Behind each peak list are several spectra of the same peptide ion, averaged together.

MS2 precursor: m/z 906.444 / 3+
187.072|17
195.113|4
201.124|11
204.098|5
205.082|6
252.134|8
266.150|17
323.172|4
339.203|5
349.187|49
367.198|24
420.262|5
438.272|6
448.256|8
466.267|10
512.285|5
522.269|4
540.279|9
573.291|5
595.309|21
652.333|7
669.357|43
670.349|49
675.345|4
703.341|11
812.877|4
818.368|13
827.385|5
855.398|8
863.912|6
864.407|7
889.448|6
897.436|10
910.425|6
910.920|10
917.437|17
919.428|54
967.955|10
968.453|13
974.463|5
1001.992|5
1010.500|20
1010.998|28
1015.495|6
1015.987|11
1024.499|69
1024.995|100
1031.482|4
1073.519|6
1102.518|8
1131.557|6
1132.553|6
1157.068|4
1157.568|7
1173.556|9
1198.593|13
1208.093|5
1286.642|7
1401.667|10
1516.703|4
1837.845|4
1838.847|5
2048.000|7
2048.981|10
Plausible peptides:
1) ITTSHYDVGGAAIDNHGQPLPPATVEG 99%
Modifications: none
Calculated mass: 2716.3093 Da
Share of listed intensity explained: 66%
Backbone bonds with an ion: 17 of 26
Protein's organism: Escherichia coli
Residues whose order the peaks leave open: I1-H5, N15-G17, P22-A23, T24-V25, E26-G27
Ions assigned: 187.072 -> y2-H2O; 195.113 -> PP internal; 201.124 -> TV internal; 205.082 -> y2; 266.150 -> PPA internal; 339.203 -> QPL internal; 367.198 -> PPAT internal; 466.267 -> PPATV internal; 512.285 -> a5; 522.269 -> b5-H2O; 540.279 -> b5; 573.291 -> y6; 595.309 -> PPATVE internal; 652.333 -> y7-H2O; 675.345 -> a6; 703.341 -> b6; 818.368 -> b7; 855.398 -> b17(2+); 889.448 -> a8; 910.425 -> b18-H2O(2+); 910.920 -> b18-NH3(2+); 917.437 -> b8; 919.428 -> b18(2+); 967.955 -> b19(2+); 968.453 -> b19(2+) iso1; 974.463 -> b9; 1015.495 -> b20-H2O(2+); 1015.987 -> b20-NH3(2+); 1024.499 -> b20(2+); 1024.995 -> b20(2+) iso1; 1031.482 -> b10; 1102.518 -> b11; 1157.068 -> b23(2+); 1157.568 -> b23(2+) iso1; 1173.556 -> b12; 1198.593 -> b24-H2O(2+); 1286.642 -> b13; 1401.667 -> b14; 1837.845 -> b18; 1838.847 -> b18 iso1; 2048.000 -> b20; 2048.981 -> b20 iso1

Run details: The sample was obtained from Escherichia coli. The fragmentation method was HCD.